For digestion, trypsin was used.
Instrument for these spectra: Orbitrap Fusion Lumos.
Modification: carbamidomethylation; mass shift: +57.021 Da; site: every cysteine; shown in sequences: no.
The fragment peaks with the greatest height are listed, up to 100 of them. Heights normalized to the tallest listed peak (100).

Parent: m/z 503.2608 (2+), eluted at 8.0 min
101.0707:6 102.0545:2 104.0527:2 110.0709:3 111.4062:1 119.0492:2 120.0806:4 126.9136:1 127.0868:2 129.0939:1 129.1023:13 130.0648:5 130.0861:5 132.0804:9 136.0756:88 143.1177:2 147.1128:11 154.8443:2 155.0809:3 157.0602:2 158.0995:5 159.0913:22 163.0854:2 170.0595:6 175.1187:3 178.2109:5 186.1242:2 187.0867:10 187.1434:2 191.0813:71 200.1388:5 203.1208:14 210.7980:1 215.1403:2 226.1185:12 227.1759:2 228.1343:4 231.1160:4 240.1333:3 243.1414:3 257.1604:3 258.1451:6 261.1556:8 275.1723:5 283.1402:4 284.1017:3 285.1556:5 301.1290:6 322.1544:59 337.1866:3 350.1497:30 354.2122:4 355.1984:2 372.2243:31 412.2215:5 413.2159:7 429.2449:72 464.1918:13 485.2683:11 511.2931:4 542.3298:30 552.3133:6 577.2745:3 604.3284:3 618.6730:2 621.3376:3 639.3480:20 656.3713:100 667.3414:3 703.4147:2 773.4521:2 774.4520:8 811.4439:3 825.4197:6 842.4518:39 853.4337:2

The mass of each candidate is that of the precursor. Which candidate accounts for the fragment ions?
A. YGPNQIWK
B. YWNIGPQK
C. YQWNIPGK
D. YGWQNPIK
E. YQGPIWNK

Choose B, YWNIGPQK.

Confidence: 99%
Assigned peaks:
101.07,imm. Q
127.09,int(GP-CO)
129.10,y1-H2O
130.09,y1-NH3
136.08,imm. Y
147.11,y1
155.08,int(GP)
159.09,imm. W
200.14,int(NI-CO)
226.12,int(PQ)
228.13,int(NI)
257.16,y2-H2O
258.15,y2-NH3
275.17,y2
283.14,int(GPQ)
285.16,int(NIG)
301.13,int(WN)
322.15,a2
350.15,b2
354.21,y3-H2O
355.20,y3-NH3
372.22,y3
412.22,y4-NH3
413.22,y7-NH3 2+
429.24,y4
464.19,b3
542.33,y5
577.27,b4
639.35,y6-NH3
656.37,y6
825.42,y7-NH3
842.45,y7